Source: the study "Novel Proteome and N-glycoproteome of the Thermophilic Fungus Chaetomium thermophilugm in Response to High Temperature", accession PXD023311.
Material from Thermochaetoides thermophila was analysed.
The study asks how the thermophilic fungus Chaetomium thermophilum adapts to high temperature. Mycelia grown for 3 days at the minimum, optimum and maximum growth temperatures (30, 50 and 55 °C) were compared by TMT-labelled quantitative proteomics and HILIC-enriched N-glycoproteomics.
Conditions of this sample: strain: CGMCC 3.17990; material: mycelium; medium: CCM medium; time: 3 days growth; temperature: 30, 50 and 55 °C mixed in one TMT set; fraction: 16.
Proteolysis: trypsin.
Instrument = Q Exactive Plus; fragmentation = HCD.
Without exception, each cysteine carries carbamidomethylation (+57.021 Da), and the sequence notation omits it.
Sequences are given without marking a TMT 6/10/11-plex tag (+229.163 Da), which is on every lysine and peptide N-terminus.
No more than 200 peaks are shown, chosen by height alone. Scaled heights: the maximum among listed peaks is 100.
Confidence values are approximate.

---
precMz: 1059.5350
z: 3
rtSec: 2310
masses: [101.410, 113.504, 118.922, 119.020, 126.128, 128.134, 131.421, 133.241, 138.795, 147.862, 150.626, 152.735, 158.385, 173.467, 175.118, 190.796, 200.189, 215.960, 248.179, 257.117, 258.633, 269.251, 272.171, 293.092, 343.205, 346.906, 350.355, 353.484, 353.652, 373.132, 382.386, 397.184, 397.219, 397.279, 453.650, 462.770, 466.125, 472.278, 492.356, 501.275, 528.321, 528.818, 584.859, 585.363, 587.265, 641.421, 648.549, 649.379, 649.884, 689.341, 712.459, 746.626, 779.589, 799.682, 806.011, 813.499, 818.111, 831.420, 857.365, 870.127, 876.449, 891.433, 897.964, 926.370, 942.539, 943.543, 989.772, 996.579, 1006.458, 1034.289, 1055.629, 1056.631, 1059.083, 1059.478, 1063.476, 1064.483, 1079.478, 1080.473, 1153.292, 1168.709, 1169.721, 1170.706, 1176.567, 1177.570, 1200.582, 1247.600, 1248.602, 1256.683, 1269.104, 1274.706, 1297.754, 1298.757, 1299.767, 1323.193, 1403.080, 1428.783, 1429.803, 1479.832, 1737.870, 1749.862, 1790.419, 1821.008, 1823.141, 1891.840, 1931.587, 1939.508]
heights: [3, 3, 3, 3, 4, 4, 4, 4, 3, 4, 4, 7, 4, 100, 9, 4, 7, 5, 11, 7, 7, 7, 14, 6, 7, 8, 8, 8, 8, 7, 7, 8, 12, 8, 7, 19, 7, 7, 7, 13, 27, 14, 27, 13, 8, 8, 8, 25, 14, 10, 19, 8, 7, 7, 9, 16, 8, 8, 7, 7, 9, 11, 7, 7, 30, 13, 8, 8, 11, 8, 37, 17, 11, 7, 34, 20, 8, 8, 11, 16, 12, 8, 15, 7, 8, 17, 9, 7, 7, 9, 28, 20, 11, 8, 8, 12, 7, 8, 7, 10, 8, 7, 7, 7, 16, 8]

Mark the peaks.
mz,ion
126.128,tag reporter
128.134,tag reporter
175.118,y1
272.171,y2
343.205,y3
373.132,internal GADE
501.275,y5
641.421,b4
689.341,y7
712.459,b5
813.499,b6
891.433,y9
942.539,b7
943.543,b7 M+1
1006.458,y10
1055.629,b8
1056.631,b8 M+1
1063.476,y11
1064.483,y11 M+1
1168.709,b9
1169.721,b9 M+1
1176.567,y12
1177.570,y12 M+1
1247.600,y13
1248.602,y13 M+1
1297.754,b10
1298.757,b10 M+1
1299.767,b10 M+2

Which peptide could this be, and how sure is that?
VAQIATELLEM[+15.9949]GADEIALGDTTGMGTAPR, very high, 99%